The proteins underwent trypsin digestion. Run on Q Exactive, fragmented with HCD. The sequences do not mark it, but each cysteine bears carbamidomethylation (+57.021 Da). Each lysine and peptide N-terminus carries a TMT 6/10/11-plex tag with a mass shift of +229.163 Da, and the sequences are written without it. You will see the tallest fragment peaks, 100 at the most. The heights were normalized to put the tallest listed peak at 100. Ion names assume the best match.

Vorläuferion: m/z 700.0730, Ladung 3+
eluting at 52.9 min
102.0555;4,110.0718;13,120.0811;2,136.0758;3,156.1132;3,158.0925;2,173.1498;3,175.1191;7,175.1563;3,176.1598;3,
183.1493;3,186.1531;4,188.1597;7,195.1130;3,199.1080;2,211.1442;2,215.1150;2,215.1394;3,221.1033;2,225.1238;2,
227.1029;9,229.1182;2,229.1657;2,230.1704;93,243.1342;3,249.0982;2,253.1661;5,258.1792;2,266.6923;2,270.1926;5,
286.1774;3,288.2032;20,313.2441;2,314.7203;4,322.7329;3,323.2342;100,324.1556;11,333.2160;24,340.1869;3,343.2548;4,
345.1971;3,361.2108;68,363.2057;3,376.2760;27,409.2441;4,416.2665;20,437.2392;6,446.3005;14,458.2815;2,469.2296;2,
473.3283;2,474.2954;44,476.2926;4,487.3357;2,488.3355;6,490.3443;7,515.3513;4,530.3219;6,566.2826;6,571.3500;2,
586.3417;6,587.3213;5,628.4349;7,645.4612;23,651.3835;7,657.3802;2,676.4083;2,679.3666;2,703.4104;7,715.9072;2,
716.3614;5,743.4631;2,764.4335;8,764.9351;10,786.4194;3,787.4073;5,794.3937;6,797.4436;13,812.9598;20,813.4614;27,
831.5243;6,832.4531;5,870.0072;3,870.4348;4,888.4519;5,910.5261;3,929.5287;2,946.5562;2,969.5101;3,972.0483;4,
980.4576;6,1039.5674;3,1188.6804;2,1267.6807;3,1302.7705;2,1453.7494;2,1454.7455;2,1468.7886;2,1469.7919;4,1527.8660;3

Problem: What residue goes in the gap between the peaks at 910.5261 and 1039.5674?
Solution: The peaks are 129.0413 apart, matching glutamate (E) with residue mass 129.0426.

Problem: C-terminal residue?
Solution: Lysine, i.e. K.

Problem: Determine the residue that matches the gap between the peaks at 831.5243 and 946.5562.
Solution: gap=115.0319; residue=aspartate (D); residue mass=115.0269

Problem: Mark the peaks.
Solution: {"376.28": "y1", "266.69": "y2++", "645.46": "y3", "323.23": "y3++", "831.52": "y5", "416.27": "y5++", "946.56": "y6", "530.32": "y7++", "1188.68": "y8", "651.38": "y9++", "715.91": "y10++", "1527.87": "y11", "764.43": "y11++", "812.96": "y12++", "361.21": "b1", "474.30": "b2", "571.35": "b3", "797.44": "b5", "910.53": "b6", "1039.57": "b7", "1267.68": "b9", "1453.75": "b11", "515.35": "y2-NH3", "258.18": "y2-NH3++", "628.43": "y3-NH3", "314.72": "y3-NH3++", "743.46": "y4-NH3", "929.53": "y6-NH3", "333.22": "a1", "446.30": "a2", "183.15": "internal LP-CO", "195.11": "internal PP", "199.11": "internal PE-CO", "211.14": "internal LP", "215.14": "internal EI-CO", "225.12": "internal EI-H2O", "227.10": "internal PE", "229.12": "internal LD", "243.13": "internal EI", "270.19": "internal LR", "324.16": "internal PPE", "340.19": "internal PEI", "437.24": "internal LPPE", "469.23": "internal PEIE", "566.28": "internal PPEIE", "679.37": "internal PPEIEL", "102.06": "imm E", "230.17": "whole tag", "764.94": "y11++ isotope", "813.46": "y12++ isotope", "1454.75": "b11 isotope"}

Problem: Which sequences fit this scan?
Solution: MLPPEIELDADLRK (confidence 0.99)

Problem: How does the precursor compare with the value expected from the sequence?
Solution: That is an error of +3.0 ppm, since the calculated m/z is 700.0709.

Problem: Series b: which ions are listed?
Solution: b1, b2, b3, b5, b6, b7, b9 and b11.